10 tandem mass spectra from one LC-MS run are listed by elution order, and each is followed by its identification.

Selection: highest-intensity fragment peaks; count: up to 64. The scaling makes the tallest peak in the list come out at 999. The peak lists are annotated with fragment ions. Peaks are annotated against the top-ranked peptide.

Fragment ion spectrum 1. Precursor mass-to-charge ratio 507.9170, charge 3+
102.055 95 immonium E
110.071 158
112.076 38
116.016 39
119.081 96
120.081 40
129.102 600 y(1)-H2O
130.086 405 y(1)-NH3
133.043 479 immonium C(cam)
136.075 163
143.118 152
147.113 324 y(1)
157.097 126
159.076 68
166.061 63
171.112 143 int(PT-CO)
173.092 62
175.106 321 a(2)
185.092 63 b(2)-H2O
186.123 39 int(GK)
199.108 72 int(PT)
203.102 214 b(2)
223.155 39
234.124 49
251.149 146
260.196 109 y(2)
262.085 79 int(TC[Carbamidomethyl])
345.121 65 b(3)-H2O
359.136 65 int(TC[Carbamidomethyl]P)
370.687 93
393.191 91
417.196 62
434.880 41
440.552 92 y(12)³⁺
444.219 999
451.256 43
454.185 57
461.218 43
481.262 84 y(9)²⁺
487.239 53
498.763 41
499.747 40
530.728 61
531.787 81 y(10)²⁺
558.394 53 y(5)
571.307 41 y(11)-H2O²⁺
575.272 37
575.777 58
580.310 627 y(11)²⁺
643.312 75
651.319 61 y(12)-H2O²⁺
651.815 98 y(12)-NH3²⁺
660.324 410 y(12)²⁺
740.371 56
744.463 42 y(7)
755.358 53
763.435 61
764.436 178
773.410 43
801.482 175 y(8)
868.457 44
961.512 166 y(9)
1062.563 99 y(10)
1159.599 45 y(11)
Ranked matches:
  TTC[Carbamidomethyl]PTC[Carbamidomethyl]GGEGKIIK 99%
Precursor error: -2.3 ppm
Observed mass: 1520.729 Da
Residues whose order the peaks leave open: G8-E9, G10-I12

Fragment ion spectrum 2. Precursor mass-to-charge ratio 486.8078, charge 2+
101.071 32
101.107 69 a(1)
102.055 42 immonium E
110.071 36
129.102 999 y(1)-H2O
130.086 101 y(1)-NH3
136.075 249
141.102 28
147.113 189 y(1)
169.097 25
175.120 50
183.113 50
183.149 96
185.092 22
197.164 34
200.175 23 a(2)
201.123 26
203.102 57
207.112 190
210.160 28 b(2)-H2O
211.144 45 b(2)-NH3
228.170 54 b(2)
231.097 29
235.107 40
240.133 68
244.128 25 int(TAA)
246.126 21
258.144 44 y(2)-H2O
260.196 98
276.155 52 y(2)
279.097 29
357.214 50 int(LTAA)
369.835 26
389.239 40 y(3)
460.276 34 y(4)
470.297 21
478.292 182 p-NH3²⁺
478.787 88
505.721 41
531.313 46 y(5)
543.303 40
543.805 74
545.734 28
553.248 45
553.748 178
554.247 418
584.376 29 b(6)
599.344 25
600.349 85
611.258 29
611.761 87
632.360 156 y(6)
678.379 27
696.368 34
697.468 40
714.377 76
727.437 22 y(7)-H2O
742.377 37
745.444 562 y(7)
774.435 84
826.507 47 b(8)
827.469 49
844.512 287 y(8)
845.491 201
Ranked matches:
  KVLTAALEK 99%
Precursor error: -0.5 ppm
Observed mass: 971.601 Da
Residues whose order the peaks leave open: none

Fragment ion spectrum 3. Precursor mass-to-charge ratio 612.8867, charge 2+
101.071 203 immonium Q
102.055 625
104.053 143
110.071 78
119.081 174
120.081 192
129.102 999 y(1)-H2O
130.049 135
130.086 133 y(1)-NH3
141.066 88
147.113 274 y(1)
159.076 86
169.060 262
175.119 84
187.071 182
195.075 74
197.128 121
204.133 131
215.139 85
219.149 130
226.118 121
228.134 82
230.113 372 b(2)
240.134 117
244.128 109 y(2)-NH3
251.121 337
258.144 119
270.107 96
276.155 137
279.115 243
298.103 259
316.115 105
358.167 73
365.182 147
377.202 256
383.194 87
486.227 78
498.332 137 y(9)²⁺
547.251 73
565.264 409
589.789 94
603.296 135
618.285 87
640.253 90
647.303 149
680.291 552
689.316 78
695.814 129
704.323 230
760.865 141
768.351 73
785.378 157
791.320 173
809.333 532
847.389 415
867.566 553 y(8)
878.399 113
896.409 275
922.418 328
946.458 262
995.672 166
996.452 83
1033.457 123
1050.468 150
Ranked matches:
  TQKPVLLIANK 90%
Precursor error: -1.1 ppm
Observed mass: 1223.759 Da
Residues whose order the peaks leave open: T1-Q2, P4-N10
Probable second peptide in the scan: EGELNDKQLEDGMTEK [z=3] - b(2) 187.071, y(2) 276.155, b(3) 316.115, y(3) 377.202, y(5) 565.264, y(6) 680.291, y(7) 809.333, y(8) 922.418

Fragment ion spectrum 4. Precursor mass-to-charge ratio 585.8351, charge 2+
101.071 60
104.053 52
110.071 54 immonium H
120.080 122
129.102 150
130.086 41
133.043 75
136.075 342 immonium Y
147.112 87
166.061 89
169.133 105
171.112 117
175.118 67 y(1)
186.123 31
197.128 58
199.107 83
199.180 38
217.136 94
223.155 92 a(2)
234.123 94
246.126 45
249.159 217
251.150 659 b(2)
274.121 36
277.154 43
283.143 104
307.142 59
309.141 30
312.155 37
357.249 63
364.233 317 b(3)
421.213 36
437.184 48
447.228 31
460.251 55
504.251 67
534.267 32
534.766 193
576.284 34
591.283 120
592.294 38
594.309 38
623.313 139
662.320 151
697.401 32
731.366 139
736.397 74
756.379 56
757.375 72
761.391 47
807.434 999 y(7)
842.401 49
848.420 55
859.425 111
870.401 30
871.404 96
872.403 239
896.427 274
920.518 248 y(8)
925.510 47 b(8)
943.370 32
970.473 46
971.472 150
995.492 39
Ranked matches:
  LHIPVYTTAR 90%
Precursor error: -0.0 ppm
Observed mass: 1169.656 Da
Residues whose order the peaks leave open: L1-H2, P4-T8
Probable second peptide in the scan: YIC[Carbamidomethyl]IYGGAQK [z=2] - y(1) 147.112, b(2) 277.154, b(3) 437.184, y(5) 460.251, y(6) 623.313, y(7) 736.397, y(8) 896.427

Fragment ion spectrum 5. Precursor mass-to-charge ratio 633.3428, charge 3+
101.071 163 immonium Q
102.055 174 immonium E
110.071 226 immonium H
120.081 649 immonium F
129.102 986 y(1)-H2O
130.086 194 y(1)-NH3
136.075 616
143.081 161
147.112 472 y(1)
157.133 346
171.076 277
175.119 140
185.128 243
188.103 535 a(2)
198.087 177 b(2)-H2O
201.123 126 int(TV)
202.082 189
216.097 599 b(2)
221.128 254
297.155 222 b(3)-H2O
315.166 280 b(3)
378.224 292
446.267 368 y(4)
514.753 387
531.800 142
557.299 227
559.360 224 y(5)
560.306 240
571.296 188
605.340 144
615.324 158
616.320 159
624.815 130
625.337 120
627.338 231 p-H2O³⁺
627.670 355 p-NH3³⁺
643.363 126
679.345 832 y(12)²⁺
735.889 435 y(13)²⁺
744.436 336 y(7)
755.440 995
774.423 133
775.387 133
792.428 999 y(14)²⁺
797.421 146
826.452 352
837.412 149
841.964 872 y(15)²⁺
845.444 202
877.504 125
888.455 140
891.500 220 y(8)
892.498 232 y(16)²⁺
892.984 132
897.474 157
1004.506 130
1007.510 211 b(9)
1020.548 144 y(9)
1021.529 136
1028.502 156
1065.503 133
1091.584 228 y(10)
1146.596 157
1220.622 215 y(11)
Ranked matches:
  NTVLLHEAEFGQLGNKK 99%
Precursor error: +0.4 ppm
Observed mass: 1897.007 Da
Residues whose order the peaks leave open: G11-Q12, G14-K16

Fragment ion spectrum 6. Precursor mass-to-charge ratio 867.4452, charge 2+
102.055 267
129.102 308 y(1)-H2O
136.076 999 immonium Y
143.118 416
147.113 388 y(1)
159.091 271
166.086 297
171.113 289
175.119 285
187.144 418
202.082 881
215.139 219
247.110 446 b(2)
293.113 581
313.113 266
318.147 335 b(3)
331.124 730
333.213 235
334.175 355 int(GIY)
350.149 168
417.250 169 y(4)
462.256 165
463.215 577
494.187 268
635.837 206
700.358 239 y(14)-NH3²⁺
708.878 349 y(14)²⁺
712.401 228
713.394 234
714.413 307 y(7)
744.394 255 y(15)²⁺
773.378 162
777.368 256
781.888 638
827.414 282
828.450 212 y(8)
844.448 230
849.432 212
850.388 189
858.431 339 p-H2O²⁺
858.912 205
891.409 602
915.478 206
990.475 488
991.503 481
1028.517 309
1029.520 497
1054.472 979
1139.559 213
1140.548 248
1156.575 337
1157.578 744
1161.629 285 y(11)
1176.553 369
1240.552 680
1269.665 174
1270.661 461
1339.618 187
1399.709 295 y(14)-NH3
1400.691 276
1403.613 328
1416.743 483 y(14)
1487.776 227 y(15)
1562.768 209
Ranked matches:
  VM[Oxidation]APSAGIYNPTVNVGK 99%
Precursor error: -3.4 ppm
Observed mass: 1732.876 Da
Residues whose order the peaks leave open: V1-M2, P4-A6, G7-Y9, P11-V13, N14-G16
Probable second peptide in the scan: NSEYWYNNM[Oxidation]NNIR [z=2] - y(1) 175.119, b(2) 202.082, b(3) 331.124, b(4) 494.187, y(6) 777.368, y(7) 891.409, y(8) 1054.472, y(9) 1240.552, y(10) 1403.613

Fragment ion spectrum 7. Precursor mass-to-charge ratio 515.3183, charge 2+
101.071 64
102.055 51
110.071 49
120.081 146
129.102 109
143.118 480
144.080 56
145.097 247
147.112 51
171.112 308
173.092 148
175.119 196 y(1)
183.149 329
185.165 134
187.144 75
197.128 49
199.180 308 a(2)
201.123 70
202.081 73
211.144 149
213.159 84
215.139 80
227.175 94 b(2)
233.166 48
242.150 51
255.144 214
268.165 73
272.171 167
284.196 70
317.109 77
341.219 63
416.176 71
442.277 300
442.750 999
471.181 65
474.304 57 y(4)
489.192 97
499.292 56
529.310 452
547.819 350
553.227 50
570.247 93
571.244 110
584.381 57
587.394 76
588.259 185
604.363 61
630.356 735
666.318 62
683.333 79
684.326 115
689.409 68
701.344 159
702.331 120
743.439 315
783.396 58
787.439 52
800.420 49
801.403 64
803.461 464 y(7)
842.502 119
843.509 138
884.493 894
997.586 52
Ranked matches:
  IITDIVSLR 90%
Precursor error: -0.9 ppm
Observed mass: 1028.622 Da
Residues whose order the peaks leave open: T3-I5, V6-L8
Probable second peptide in the scan: TANSDVIVITSGIPR [z=3] - b(2) 173.092, y(2) 272.171, y(4) 442.277, b(5) 489.192, y(5) 529.310, b(6) 588.259, y(6) 630.356, b(7) 701.344, y(7) 743.439, y(8) 842.502

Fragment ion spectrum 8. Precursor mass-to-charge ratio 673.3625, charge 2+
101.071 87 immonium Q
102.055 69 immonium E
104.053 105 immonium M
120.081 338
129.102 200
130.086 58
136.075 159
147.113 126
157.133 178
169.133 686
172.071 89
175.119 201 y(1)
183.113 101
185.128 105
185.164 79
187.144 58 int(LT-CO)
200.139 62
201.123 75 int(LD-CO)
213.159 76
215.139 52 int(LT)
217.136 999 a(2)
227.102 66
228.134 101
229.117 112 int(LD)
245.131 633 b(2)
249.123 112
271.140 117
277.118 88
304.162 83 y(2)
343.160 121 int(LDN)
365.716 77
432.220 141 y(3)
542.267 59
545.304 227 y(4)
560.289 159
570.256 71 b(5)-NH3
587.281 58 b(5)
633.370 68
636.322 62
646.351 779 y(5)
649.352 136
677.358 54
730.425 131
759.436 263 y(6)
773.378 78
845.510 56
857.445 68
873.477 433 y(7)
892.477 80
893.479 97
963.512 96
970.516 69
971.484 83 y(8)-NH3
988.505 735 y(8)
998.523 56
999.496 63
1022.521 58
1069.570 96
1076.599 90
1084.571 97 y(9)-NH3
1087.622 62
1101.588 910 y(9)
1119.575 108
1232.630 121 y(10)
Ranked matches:
  LMLDNLTLQER 99%
Precursor error: +2.5 ppm
Observed mass: 1344.710 Da
Residues whose order the peaks leave open: none
Probable second peptide in the scan: INPEMLPYLEK [z=2] - y(1) 147.113, b(2) 228.134, y(5) 649.352, y(7) 893.479, y(8) 1022.521, y(9) 1119.575

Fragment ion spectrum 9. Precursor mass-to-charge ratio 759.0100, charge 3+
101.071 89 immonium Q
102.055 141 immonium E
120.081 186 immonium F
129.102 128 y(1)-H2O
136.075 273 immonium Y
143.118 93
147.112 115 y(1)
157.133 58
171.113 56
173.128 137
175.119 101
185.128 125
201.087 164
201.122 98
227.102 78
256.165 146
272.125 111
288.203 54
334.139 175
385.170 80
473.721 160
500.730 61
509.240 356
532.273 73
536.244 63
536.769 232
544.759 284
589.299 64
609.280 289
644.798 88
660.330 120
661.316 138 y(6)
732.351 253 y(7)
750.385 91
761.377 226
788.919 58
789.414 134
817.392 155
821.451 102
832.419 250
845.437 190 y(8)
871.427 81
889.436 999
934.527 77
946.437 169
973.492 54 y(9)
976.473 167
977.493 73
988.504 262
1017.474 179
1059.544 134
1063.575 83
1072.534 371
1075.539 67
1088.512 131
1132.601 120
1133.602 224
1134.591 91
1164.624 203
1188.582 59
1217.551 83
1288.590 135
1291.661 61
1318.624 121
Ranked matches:
  GTEFTGGM[Oxidation]VGDAYQLAANDDVK 90%
Precursor error: -1.3 ppm
Observed mass: 2274.008 Da
Residues whose order the peaks leave open: G1-Y13, A17-V21
Probable second peptide in the scan: NNFRDAVEAAEAVGATQDELR [z=3] - y(1) 175.119, y(2) 288.203, y(4) 532.273, y(5) 660.330, y(6) 761.377, b(7) 817.392, y(7) 832.419, y(8) 889.436, b(8) 946.437, y(9) 988.504, b(9) 1017.474, y(10) 1059.544, b(10) 1088.512, y(11) 1188.582, b(11) 1217.551, b(12) 1288.590

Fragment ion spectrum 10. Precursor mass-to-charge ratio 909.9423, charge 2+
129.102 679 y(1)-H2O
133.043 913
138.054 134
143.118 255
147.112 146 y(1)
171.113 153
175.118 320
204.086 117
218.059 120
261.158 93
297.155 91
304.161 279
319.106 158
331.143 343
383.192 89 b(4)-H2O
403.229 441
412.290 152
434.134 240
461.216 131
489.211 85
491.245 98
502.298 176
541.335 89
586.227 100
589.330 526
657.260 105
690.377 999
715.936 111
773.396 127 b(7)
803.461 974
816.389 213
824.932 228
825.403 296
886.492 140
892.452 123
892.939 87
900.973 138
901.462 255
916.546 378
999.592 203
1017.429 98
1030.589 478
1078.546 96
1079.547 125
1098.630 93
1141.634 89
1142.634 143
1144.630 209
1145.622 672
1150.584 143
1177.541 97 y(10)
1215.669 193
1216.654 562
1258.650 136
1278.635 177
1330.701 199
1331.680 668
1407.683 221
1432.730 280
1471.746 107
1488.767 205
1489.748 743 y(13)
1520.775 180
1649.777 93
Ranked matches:
  DITALQMEEAEAEQLK 90%
Precursor error: -0.9 ppm
Observed mass: 1817.870 Da
Residues whose order the peaks leave open: D1-T3, A4-Q6, E8-L15
Probable second peptide in the scan: GIC[Carbamidomethyl]GTDANNLLTSVVER [z=2] - b(2) 171.113, y(1) 175.118, y(2) 304.161, b(3) 331.143, y(3) 403.229, b(5) 489.211, y(4) 502.298, y(5) 589.330, y(6) 690.377, y(7) 803.461, y(8) 916.546, y(9) 1030.589, y(10) 1144.630, y(11) 1215.669, y(12) 1330.701, y(14) 1488.767

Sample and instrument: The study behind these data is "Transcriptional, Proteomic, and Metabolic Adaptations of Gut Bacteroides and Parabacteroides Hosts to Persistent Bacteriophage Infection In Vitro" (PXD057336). The proteins had been digested by trypsin. Fragment spectra were generated by HCD and measured on Orbitrap Exploris 480.